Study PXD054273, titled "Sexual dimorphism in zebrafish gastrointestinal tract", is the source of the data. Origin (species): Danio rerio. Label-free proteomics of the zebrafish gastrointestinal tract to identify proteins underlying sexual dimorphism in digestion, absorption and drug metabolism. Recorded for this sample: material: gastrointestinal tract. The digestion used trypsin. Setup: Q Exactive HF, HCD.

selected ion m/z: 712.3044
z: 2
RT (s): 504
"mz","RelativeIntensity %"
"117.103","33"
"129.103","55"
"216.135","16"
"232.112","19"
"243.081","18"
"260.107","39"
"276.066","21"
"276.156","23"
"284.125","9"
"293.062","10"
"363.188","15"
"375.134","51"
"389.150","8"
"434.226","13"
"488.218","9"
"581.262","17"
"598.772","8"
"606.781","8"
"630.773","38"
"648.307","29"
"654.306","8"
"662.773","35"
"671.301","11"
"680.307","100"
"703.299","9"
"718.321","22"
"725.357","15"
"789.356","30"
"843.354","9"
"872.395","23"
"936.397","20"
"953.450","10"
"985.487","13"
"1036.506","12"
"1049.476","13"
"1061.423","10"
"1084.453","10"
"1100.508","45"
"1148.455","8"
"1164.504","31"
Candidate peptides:
  VC(cam)DLM(ox)AHM(ox)ASKE - 99%
Calculated monoisotopic mass: 1422.5942 Da
Matched intensity: 74%
Backbone bonds with an ion: 10 of 11
Source protein: Glyceraldehyde-3-phosphate dehydrogenase (gapdh, Q5XJ10)
Position in protein: 322-333
Protein's organism: Danio rerio
Order not shown by the fragments: K11-E12
Fragment annotation:
* 276.156 = y2
* 363.188 = y3
* 434.226 = y4
* 581.262 = y5
* 718.321 = y6
* 789.356 = y7
* 936.397 = y8
* 1049.476 = y9
* 1164.504 = y10
* 662.773 = y11^2
* 260.107 = b2
* 375.134 = b3
* 488.218 = b4
* 843.354 = b7
* 1061.423 = b9
* 1148.455 = b10
* 725.357 = y7-CH4SO
* 872.395 = y8-CH4SO
* 1100.508 = y10-CH4SO
* 630.773 = y11-CH4SO^2
* 1084.453 = b10-CH4SO
* 232.112 = a2
* 680.307 = parent-CH4SO^2
* 703.299 = parent-H2O^2
* 216.135 = internal SK
* 276.066 = internal C(cam)D
* 389.150 = internal C(cam)DL